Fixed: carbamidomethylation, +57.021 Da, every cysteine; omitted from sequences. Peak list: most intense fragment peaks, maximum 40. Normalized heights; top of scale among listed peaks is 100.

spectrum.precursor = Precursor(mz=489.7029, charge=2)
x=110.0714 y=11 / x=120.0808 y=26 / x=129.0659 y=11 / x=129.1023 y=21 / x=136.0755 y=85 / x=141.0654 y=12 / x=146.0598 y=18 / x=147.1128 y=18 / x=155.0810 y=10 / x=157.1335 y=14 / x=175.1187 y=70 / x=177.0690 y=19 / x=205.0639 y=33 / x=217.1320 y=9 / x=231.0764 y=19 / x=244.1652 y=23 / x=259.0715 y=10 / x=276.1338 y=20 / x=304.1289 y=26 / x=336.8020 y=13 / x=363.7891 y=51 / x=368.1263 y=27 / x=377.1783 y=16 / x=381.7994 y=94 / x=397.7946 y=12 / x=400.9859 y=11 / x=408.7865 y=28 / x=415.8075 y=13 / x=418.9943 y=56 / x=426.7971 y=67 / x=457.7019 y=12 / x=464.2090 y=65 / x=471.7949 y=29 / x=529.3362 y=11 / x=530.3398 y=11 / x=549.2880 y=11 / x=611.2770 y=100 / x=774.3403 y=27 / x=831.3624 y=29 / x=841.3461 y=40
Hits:
1. M[Oxidation]GYFSSDR (prob. 99%)
Modified residues: oxidation on M1
Calculated monoisotopic mass: 977.3913 Da
Error: -0.0 ppm
Backbone bonds with an ion: 6 of 7
Measured neutral mass: 977.391 Da
Order not fixed by the main ion series: S6-D7
Annotation: 611.2770 is y5; 136.0755 is imm Y; 175.1187 is y1; 464.2090 is y4; 205.0639 is b2; 831.3624 is y7; 368.1263 is b3; 774.3403 is y6; 120.0808 is imm F; 304.1289 is b3-CH4SO; 177.0690 is a2; 377.1783 is y3; 457.7019 is prec-CH4SO++; 141.0654 is b2-CH4SO

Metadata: The peptides result from digestion with trypsin. Fragmentation was carried out by HCD, with Q Exactive as the instrument.